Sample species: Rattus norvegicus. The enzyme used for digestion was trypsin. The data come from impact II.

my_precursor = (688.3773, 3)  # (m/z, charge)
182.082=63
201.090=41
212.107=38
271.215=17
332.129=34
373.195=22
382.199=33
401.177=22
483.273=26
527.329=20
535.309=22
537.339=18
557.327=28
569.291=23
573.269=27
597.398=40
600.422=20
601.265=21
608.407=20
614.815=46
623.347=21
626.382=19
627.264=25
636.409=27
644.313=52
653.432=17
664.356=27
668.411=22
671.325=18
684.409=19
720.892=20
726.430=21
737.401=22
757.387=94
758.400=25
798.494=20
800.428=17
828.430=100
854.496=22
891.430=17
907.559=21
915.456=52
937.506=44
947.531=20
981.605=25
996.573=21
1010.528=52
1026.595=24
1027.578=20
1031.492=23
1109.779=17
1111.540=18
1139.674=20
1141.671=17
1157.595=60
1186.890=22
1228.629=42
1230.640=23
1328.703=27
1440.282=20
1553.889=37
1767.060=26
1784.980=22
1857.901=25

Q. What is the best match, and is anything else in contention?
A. AEMLQALASLEAVLLQTVY, probability 0.99

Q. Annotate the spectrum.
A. 182.082 y1, 201.090 b2, 332.129 b3, 373.195 int MLQ, 382.199 y3, 573.269 b5, 623.347 y5, 644.313 b6, 757.387 b7, 828.430 b8, 915.456 b9, 1010.528 b10-H2O, 1157.595 b11, 1228.629 b12, 1553.889 b15

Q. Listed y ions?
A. y1, y3 and y5.

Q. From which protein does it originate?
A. Heparan sulfate proteoglycan 2 (Hspg2, F1LTJ5), residues 696 to 714.

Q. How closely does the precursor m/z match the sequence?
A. Referenced to the computed m/z of 688.3746, the error is +3.9 ppm.